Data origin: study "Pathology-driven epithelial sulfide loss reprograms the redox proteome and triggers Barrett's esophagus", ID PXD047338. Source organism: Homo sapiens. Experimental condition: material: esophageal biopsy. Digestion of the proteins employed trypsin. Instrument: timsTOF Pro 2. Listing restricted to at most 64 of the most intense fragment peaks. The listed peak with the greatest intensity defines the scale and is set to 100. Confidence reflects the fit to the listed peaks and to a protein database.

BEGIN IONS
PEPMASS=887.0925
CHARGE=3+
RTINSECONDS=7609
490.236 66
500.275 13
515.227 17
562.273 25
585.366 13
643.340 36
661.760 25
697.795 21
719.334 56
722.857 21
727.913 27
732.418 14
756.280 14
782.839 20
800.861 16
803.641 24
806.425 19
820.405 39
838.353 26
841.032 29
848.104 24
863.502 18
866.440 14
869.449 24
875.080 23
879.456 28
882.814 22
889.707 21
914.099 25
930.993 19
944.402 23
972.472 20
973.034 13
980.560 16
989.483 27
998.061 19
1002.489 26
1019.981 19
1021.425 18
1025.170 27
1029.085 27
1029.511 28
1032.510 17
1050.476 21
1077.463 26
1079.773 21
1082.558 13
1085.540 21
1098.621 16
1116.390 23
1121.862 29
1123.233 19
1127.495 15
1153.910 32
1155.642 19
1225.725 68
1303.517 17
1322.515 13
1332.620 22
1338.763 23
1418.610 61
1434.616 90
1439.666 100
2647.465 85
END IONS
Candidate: SIAEEIKNLVGALDEGDGESAAGSGGGR
Confidence: low, 60%
Ions assigned: y6 490.236, y9 719.334, y13 1077.463, y16 1434.616, b6 643.340, b13 1338.763, b22²⁺ 1085.540, y15-H2O 1303.517, b9-H2O 980.560, int EEIK 500.275